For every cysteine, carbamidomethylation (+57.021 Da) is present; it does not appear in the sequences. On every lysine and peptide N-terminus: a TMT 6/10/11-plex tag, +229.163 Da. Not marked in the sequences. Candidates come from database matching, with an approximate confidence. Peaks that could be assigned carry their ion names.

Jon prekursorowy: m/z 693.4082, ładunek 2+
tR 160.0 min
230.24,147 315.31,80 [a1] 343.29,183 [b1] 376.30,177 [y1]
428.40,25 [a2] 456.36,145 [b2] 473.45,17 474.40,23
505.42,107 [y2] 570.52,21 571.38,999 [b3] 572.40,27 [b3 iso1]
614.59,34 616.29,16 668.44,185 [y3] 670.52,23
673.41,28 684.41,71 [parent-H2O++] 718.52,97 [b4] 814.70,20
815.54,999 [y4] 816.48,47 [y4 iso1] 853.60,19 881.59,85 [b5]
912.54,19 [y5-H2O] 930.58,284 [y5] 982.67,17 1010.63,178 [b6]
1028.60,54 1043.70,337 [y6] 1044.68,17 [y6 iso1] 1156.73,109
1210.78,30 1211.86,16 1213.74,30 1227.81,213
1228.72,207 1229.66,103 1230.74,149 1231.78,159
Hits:
  LIDFYEK (leaning)
  ILDFYEK (doubtful)
Neutral mass: 1384.802 Da

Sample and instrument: Taxon: Homo sapiens. Sample details: run type: fraction series; strain: Jurkat; material: cells; health: T-cell acute lymphoblastic leukemia cell line; time: 4 hours; tmt channels: vehicle (DMSO) x3, ALV1 1 µM, ALV2 1 µM; fraction: 21. The protease here was trypsin. Fragment spectra were generated by CID and measured on Orbitrap Fusion Lumos. Fragments were measured at unit resolution, so match them within 0.5 m/z.